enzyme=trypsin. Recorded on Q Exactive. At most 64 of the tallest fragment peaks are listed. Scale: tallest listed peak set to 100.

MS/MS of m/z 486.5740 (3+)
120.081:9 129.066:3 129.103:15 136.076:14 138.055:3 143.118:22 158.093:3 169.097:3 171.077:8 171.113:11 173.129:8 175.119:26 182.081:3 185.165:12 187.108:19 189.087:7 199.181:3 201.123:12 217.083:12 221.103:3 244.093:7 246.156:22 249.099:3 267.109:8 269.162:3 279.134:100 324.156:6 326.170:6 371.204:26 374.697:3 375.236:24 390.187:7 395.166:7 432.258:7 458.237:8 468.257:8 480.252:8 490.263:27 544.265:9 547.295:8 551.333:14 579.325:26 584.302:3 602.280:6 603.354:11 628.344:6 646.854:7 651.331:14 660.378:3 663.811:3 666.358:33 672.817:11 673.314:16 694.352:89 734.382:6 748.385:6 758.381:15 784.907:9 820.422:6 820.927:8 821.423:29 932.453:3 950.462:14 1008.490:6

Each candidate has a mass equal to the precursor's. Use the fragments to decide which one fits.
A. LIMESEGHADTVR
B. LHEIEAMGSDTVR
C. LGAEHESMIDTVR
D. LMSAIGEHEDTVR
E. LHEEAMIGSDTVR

C, i.e. LGAEHESMIDTVR.

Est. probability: 99%
Fragment ions: a2 at 143.118 | y1-NH3 at 158.093 | b2 at 171.113 | y1 at 175.119 | y3 at 375.236 | int. GAEH at 395.166 | y4 at 490.263 | y9++ at 544.265 | y5 at 603.354 | y12-H2O++ at 663.811 | y12++ at 672.817 | y12++ iso1 at 673.314 | y6 at 734.382 | y7 at 821.423 | y8-H2O at 932.453 | y8 at 950.462